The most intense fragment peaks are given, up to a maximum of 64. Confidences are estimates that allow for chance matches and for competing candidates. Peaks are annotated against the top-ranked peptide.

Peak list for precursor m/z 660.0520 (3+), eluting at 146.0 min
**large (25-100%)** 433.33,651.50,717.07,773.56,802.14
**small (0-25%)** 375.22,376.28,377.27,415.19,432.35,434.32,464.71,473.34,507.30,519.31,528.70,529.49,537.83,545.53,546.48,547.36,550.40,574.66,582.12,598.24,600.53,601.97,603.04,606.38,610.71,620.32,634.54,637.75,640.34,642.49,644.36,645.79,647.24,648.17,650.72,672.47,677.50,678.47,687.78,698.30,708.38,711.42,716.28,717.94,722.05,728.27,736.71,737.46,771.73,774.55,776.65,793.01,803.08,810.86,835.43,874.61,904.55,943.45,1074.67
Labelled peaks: y1 +K[TMT6plex] = 376.28, y2 +G = 433.33, y3 +L = 546.48, y4 +M = 677.50, y5 +V = 776.65, y9++ = 634.54, b5 = 711.42, b6 +Y = 874.61, b8 +SL = 1074.67, b9++ +Q = 601.97, b10++ +V = 651.50, b11++ +M = 717.07, b12++ +L = 773.56, b13++ +G = 802.14, y1 13C = 377.27, y2 13C = 434.32, y3 13C = 547.36, y4 13C = 678.47
Candidate peptides: {"[TMT6plex]-GDPVIYSLQVMLGK[TMT6plex]": "confident, 99%"}
Chemical formula: C85[13C]8H154N18[15N]2O24S; Theoretical neutral mass: 1977.1375 Da; Precursor mass error: -1.7 ppm; Explained intensity: 74%; Cleavages seen: 8 of 13; Protein's organism: Homo sapiens; Neutral mass: 1977.134 Da; Order not fixed by the main ion series: G1-I5, S7-L8

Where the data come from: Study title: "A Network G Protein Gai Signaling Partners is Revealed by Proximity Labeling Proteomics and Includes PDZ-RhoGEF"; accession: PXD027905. Organism(s): Homo sapiens. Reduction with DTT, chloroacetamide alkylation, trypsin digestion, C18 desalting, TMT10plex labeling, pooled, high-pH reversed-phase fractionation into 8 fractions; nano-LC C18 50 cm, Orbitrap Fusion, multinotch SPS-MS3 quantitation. Enzyme: trypsin. Acquisition details: instrument Orbitrap Fusion, fragmentation CID. Fragment tolerance: 0.5 m/z.